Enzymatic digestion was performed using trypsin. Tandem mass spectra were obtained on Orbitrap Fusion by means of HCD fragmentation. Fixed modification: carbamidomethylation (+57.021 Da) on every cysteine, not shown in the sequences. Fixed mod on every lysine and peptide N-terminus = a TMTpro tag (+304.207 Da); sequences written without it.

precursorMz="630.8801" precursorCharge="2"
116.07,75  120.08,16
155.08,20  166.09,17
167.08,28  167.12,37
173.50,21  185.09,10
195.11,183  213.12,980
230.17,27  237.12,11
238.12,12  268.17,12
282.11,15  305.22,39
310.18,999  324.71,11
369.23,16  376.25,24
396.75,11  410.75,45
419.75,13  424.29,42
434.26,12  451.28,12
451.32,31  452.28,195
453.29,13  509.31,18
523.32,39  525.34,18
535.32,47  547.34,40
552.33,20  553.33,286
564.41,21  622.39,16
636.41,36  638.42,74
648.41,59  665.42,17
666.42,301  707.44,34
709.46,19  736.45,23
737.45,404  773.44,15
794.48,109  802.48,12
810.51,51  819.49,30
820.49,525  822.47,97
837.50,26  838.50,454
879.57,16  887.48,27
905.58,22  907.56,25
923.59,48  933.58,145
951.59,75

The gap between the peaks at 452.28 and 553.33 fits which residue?
That is a gap of 101.05, so it matches threonine (T) (residue mass 101.05).

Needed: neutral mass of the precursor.
Multiplying (m/z − 1.00728) by 2 gives a neutral mass of 1259.746 Da.

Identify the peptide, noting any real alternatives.
FTIATLPPP
Posterior probability: 0.99

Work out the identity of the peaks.
y3+ (310.18), y2+ (213.12), b5-H2O+ (820.49), b5+ (838.50), b4+ (737.45), b3+ (666.42), b2+ (553.33), b1+ (452.28), y2-H2O+ (195.11), b6-H2O+ (933.58), b6+ (951.59), y1+ (116.07), a3+ (638.42), b3-H2O+ (648.41), a5+ (810.51), a6+ (923.59), b2-H2O+ (535.32), a1+ (424.29), tag ion (305.22), a4+ (709.46), a2+ (525.34), immonium F (120.08)

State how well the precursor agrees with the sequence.
Theoretical m/z 630.8798; mass error +0.5 ppm.

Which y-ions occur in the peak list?
y1, y2 and y3.

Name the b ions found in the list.
b1, b2, b3, b4, b5 and b6.